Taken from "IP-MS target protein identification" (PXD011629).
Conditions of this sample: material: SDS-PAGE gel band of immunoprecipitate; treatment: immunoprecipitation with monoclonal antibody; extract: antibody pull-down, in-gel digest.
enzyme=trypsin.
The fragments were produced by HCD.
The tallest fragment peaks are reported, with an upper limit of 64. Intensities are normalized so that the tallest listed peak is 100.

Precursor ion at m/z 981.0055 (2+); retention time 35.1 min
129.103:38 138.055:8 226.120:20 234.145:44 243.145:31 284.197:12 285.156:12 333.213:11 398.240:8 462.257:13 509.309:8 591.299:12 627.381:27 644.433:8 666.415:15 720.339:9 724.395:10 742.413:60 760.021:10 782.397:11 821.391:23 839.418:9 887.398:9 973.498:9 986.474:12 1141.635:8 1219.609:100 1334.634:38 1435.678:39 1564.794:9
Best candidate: LGINKTDPSTLTEEEVSK
Probability correct: 0.99
Also possible: n/a
PTMs: none
Theoretical neutral mass: 1960.0001 Da
Error: -1.8 ppm
Explained intensity: 83%
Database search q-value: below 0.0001
From protein: Monofunctional C1-tetrahydrofolate synthase, mitochondrial (MTHFD1L, Q6UB35)
Location: 543-560
Species: Homo sapiens
Measured neutral mass: 1959.996 Da
What each peak is:
* 1219.609 = y11+
* 742.413 = b7+
* 234.145 = y2+
* 1435.678 = y13+
* 129.103 = y1-H2O+
* 1334.634 = y12+
* 243.145 = NK internal
* 627.381 = b6+
* 821.391 = y7+
* 462.257 = y4+
* 284.197 = b3+
* 591.299 = y5+
* 285.156 = GIN internal
* 782.397 = y14++
* 333.213 = y3+
* 724.395 = b7-H2O+
* 720.339 = y6+
* 839.418 = y15++
* 398.240 = b4+
* 509.309 = b5-NH3+